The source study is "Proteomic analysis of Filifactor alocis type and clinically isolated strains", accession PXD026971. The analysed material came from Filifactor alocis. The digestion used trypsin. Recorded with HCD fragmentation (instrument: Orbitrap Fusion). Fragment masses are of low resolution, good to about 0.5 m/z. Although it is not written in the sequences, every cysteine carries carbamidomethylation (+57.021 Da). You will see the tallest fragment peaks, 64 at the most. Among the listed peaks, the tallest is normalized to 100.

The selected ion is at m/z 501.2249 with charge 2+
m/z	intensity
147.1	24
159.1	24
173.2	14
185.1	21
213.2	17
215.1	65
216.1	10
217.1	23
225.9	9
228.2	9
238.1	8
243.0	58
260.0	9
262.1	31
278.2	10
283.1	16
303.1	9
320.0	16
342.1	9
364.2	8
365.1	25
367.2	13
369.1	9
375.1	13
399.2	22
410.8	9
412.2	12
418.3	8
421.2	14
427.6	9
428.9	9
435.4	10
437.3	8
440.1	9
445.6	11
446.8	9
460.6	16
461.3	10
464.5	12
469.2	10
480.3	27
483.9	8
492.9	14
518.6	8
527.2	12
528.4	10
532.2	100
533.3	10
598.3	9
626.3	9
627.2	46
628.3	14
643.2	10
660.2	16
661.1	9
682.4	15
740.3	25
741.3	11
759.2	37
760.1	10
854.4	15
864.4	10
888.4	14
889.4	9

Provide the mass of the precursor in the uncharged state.
1000.435 Da, i.e. (m/z − 1.00728) × 2.

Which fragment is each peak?
147.1 y1, 262.1 b2, 278.2 y2, 365.1 y3, 375.1 b3, 480.3 y4, 627.2 y5, 628.3 y5 isotope, 740.3 y6, 741.3 y6 isotope, 854.4 y7

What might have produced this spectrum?
M[Oxidation]NIFDSMK (prob. 99%)